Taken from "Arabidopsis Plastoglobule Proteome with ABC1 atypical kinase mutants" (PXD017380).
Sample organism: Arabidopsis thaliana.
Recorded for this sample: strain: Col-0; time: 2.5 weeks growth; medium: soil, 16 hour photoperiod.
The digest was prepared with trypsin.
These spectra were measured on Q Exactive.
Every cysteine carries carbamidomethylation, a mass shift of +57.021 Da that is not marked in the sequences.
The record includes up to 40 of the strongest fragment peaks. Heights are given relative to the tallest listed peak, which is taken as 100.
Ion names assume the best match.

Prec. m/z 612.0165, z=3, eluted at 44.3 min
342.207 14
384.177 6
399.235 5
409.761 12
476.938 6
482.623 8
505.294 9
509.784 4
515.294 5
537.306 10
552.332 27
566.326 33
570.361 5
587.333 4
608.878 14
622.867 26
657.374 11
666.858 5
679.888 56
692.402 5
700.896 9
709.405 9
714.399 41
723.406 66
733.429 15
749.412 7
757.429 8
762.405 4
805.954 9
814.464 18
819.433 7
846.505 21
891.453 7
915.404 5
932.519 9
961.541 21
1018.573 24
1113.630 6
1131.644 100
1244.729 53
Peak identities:
1131.644	b10
723.406	b13++
679.888	b12++
1244.729	b11
714.399	b13-H2O++
566.326	b10++
622.867	b11++
1018.573	b9
846.505	b7
961.541	b8
814.464	b15-H2O++
733.429	b6
1113.630	b10-H2O
570.361	b5
509.784	b9++
Leading candidate: AKLKEYIDGLLNSISVA
Confidence: near certain, 99%
Modifications: none
Calculated mass: 1833.0248 Da
Error: +1.6 ppm
Bond coverage: 9 of 16
Measured neutral mass: 1833.028 Da